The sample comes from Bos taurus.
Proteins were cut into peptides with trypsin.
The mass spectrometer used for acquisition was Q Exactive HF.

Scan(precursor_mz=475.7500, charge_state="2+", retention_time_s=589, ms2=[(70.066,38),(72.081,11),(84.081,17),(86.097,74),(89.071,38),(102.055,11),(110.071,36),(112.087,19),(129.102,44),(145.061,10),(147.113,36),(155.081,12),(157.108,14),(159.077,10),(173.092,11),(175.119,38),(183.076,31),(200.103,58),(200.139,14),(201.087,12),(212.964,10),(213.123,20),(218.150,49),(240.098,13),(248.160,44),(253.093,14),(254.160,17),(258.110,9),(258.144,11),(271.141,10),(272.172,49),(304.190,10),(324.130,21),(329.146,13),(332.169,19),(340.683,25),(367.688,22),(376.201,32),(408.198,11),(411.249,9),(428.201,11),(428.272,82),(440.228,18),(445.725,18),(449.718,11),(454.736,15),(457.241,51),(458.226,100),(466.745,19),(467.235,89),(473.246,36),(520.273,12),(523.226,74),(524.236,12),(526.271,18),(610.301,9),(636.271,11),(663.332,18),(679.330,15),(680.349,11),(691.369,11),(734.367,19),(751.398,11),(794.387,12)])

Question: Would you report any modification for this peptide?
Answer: No, none to report.

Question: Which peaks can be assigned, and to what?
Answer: 175.12 is y1, 272.17 is y2, 428.27 is y3, 340.68 is y5++, 751.40 is y6, 376.20 is y6++, 440.23 is y7++, 200.10 is b2, 271.14 is b3, 408.20 is b4, 523.23 is b5, 679.33 is b6, 157.11 is y1-H2O, 254.16 is y2-H2O, 411.25 is y3-NH3, 526.27 is y4-NH3, 663.33 is y5-NH3, 332.17 is y5-NH3++, 734.37 is y6-NH3, 367.69 is y6-NH3++, 183.08 is b2-NH3, 466.75 is parent-H2O++, 467.24 is parent-NH3++, 253.09 is int. HD, 324.13 is int. AHD, 70.07 is immonium P, 110.07 is immonium H, 112.09 is immonium R-NH3

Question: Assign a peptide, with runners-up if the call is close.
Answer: AQAHDRPR
Confidence: 99%
Next best: none in contention

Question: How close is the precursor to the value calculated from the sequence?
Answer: theoretical_mz=475.7494; error=+1.3 ppm.

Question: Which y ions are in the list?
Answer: y1, y2, y3, y5, y6 and y7.